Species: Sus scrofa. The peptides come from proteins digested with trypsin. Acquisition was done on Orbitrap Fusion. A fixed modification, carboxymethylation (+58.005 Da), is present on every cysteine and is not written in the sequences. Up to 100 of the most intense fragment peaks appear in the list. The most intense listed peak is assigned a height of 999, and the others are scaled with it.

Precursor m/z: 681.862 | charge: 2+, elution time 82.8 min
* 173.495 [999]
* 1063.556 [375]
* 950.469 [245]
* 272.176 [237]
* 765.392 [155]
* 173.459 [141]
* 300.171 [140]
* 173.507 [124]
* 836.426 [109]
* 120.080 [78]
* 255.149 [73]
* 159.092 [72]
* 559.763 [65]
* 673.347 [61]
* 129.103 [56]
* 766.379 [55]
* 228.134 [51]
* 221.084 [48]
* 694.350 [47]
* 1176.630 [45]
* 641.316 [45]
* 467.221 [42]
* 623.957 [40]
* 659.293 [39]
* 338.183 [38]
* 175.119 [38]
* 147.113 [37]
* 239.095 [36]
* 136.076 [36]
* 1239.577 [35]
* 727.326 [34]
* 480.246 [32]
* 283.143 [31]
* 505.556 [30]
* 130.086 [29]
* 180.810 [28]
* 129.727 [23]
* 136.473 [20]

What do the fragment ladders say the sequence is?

The neutral mass calculated from the precursor m/z 681.862 and charge 2+ is 1361.709 Da.

y series (read from the C-terminus; start 19.018, water plus a proton):
y1 175.119: +156.101 = R
y2 338.183: +163.064 = Y
y3 467.221: +129.038 = E
y5 694.350: +227.129 = a gap (could be A + R, or L/I + N, or Q + V, in either order)
y6 765.392: +71.042 = A
y7 836.426: +71.034 = A
y8 950.469: +114.043 = N
y9 1063.556: +113.087 = L/I
y10 1176.630: +113.074 = L/I
The last y ion falls 186.09 short of MH+, which corresponds to W

What the steps support is WLLNAA(227.129 Da)EYR; they leave the rest open. Any L could be I.

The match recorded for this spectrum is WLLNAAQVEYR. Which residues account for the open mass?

227.129 = QV (calculated 227.127)
Calculated mass 1361.709 Da; observed 1361.709 Da.

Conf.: very high
Peak annotations:
1063.556 y9
950.469 y8
272.176 a2
765.392 y6
300.171 b2
836.426 y7
159.092 Imm-W
673.347 precursor-NH3²⁺
228.134 int. LN
694.350 y5
1176.630 y10
467.221 y3
338.183 y2
175.119 y1
136.076 Imm-Y